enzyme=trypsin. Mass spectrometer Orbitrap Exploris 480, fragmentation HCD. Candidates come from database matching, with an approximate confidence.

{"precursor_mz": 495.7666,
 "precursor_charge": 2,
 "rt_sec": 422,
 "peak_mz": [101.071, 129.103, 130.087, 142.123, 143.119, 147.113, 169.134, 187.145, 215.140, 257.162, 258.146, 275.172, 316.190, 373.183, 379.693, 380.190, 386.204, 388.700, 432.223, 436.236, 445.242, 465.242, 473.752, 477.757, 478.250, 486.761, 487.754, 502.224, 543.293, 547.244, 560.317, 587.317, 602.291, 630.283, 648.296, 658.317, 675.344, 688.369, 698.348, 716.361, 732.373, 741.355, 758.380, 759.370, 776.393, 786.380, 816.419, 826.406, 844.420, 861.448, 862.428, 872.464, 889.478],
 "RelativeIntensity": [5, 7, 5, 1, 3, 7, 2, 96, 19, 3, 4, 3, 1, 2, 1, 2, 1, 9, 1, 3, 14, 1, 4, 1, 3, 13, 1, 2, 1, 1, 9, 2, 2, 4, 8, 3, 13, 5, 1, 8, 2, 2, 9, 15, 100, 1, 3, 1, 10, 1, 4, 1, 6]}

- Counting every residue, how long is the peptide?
  The peptide is 8 residues long.

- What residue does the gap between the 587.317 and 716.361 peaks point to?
  The spacing comes out at 129.044. That corresponds to glutamate (E), residue mass 129.043.

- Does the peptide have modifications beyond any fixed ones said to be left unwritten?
  No, there is none to report.

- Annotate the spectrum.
  776.393 is y6, 187.145 is a2, 215.140 is b2, 759.370 is y6-NH3, 445.242 is y7 2+, 486.761 is parent-H2O 2+, 675.344 is y5, 844.420 is b7, 758.380 is y6-H2O, 388.700 is y6 2+, 560.317 is y4, 716.361 is b6, 129.103 is y1-H2O, 147.113 is y1, 889.478 is y7, 130.087 is y1-NH3, 101.071 is Q immonium, 688.369 is a6, 258.146 is y2-NH3, 816.419 is a7, 658.317 is y5-NH3, 257.162 is y2-H2O, 436.236 is y7-H2O 2+, 275.172 is y2, 587.317 is b5, 373.183 is internal TDR, 380.190 is y6-NH3 2+, 502.224 is internal TDRE, 826.406 is b7-H2O, 386.204 is y3-H2O, 379.693 is y6-H2O 2+, 316.190 is b3, 698.348 is b6-H2O, 543.293 is y4-NH3

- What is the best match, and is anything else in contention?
    TLTDREQK - 99%